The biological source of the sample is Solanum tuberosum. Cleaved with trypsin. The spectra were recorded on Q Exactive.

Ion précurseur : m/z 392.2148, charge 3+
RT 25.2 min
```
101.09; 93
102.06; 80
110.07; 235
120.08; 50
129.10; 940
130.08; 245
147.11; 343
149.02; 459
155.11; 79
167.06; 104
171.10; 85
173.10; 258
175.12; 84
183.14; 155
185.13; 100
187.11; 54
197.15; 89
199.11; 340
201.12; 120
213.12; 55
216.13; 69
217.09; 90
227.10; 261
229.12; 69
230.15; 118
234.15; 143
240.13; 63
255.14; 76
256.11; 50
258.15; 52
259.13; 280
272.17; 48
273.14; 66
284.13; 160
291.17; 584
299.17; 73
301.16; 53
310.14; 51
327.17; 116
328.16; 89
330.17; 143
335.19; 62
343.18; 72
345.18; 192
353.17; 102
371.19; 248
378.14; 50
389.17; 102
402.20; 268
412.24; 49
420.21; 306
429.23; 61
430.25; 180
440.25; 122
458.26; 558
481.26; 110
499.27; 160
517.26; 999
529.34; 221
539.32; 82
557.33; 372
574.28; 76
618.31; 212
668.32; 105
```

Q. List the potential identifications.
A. KTDLVTPEGSK
Reliability: almost certain

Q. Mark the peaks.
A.
| m/z | ion |
|---|---|
| 517.26 | y5 |
| 129.10 | y1-H2O |
| 291.17 | y3 |
| 458.26 | b4 |
| 557.33 | b5 |
| 147.11 | y1 |
| 199.11 | int. TP |
| 420.21 | y4 |
| 259.13 | y5²⁺ |
| 402.20 | y4-H2O |
| 227.10 | int. PE |
| 529.34 | a5 |
| 618.31 | y6 |
| 345.18 | b3 |
| 234.15 | y2 |
| 330.17 | int. TDL |
| 440.25 | b4-H2O |
| 201.12 | int. VT |
| 230.15 | b2 |
| 327.17 | b3-H2O |
| 539.32 | b5-H2O |
| 229.12 | int. DL |
| 216.13 | y2-H2O |
| 429.23 | int. TDLV |
| 213.12 | b2-NH3 |

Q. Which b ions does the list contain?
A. b2, b3, b4 and b5.